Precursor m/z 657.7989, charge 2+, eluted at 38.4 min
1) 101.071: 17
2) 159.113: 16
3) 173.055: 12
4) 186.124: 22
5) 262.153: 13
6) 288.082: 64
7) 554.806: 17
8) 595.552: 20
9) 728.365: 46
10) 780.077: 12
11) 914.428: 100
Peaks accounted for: 728.365 is y8; 914.428 is y10; 173.055 is b2; 288.082 is b3
Best hit: DGDIGEAGGPEAAR 0.90
Precursor error: -1.2 ppm | Bond coverage: 4 of 13 | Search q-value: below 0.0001 | Species: Chlamydomonas reinhardtii | Neutral mass: 1313.583 Da | Residues the ladder does not order: D1-G2, G5-E6, A7-R14

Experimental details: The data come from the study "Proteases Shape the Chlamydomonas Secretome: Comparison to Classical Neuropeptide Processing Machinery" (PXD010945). Sample: Chlamydomonas reinhardtii. Sample details: material: soluble secretome of mating gametes; extract: SDS-PAGE gel slice, tryptic digest. The proteins were cleaved with trypsin. Acquisition instrument: Orbitrap Fusion.